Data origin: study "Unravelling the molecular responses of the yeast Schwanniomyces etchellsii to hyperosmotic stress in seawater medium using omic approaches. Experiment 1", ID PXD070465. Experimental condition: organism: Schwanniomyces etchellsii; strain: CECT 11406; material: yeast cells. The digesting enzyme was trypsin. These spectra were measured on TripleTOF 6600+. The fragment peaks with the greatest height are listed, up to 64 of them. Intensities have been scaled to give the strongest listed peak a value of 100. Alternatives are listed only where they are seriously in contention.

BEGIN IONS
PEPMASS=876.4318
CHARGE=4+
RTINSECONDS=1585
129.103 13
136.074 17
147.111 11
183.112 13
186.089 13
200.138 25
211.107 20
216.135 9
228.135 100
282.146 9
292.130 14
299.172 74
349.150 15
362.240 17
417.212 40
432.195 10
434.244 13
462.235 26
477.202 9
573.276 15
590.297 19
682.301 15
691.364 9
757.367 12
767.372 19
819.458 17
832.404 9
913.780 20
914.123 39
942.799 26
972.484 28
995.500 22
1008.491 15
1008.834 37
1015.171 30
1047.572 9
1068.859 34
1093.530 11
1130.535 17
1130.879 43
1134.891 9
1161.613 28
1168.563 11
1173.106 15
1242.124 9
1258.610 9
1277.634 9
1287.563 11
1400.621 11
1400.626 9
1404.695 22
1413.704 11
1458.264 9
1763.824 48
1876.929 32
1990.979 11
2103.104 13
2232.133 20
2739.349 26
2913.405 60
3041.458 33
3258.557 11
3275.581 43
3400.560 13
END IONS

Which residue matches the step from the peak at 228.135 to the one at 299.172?
The difference is 71.037, which corresponds to alanine (A), residue mass 71.037.

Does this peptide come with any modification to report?
Yes, it is modified: carbamidomethylation on C9.

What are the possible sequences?
INAYQSSPC[+57.0215]HIELILTEEQDNVEKAEESKK
Match probability: 0.99

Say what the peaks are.
147.111 = y1, 362.240 = y3, 691.364 = y6, 819.458 = y7, 1047.572 = y9, 1161.613 = y10, 1404.695 = y12, 767.372 = y13++, 1763.824 = y15, 1876.929 = y16, 995.500 = y17++, 2103.104 = y18, 2232.133 = y19, 1173.106 = y20++, 2739.349 = y23, 913.780 = y23+++, 1413.704 = y24++, 942.799 = y24+++, 2913.405 = y25, 3041.458 = y26, 1068.859 = y27+++, 3275.581 = y28, 1130.535 = y29+++, 228.135 = b2, 299.172 = b3, 462.235 = b4, 590.297 = b5, 1400.626 = b12, 757.367 = b13++, 129.103 = y1-H2O, 1258.610 = y11-H2O, 3258.557 = y28-NH3, 211.107 = b2-NH3, 282.146 = b3-NH3, 573.276 = b5-NH3, 200.138 = a2, 434.244 = a4, 186.089 = int NA, 216.135 = int SK, 292.130 = int YQ, 349.150 = int NAY, 136.074 = Y immonium, 1130.879 = y29+++ iso1

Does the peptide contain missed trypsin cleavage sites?
missed=2; after K24 and K29.

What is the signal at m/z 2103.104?
Identity of m/z 2103.104: y18 - the last 18 residues (LILTEEQDNVEKAEESKK), charge 1+.

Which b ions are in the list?
b2, b3, b4, b5, b12 and b13.

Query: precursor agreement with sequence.
Compared with the calculated m/z (876.4306), the error amounts to +1.4 ppm.